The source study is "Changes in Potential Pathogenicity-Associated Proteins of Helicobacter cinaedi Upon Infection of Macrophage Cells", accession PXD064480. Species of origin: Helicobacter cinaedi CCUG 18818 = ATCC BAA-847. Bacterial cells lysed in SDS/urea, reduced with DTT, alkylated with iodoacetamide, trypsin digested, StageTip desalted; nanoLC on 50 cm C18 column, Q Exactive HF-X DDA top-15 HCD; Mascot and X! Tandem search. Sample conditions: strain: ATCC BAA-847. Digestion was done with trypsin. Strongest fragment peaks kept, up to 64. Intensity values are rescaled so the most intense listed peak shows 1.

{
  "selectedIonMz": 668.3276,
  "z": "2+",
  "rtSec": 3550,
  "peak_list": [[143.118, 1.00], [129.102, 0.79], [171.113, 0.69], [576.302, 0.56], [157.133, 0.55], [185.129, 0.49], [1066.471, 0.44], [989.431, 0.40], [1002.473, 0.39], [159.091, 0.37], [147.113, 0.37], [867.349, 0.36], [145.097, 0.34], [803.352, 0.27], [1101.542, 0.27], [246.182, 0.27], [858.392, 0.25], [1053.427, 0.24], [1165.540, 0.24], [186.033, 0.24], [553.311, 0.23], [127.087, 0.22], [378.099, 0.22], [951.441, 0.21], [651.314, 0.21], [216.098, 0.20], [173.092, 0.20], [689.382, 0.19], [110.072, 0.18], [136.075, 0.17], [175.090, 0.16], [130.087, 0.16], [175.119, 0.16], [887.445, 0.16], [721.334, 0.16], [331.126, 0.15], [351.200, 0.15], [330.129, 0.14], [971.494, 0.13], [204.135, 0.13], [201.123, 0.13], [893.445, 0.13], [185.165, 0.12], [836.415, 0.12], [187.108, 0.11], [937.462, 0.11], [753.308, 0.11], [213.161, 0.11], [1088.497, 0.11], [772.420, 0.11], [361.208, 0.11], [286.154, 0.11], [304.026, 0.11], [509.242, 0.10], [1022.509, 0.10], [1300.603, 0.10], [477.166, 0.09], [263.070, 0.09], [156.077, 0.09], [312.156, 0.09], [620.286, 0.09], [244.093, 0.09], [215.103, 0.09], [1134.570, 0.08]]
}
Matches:
  AVVDDM(ox)ISQDVK, probability 99%
PTMs: oxidation on M6
Chemical formula: C55H94N14O22S
Mass error: +1.4 ppm
From protein: Cb-type cytochrome C oxidase subunit II (fixO, A0AAI8QI36)
Order taken from the database: A1-V2, S8-Q9
Fragment matches: 143.118 a2, 129.102 y1-H2O, 171.113 b2, 576.302 y5, 1066.471 y9, 1002.473 y9-CH4SO, 147.113 y1, 1101.542 y10-CH4SO, 246.182 y2, 1165.540 y10, 378.099 internal DDM(ox), 951.441 y8, 689.382 y6, 130.087 y1-NH3, 887.445 y8-CH4SO, 331.126 internal SQD, 330.129 internal VDD, 836.415 y7, 772.420 y7-CH4SO, 361.208 y3, 477.166 internal VDDM(ox)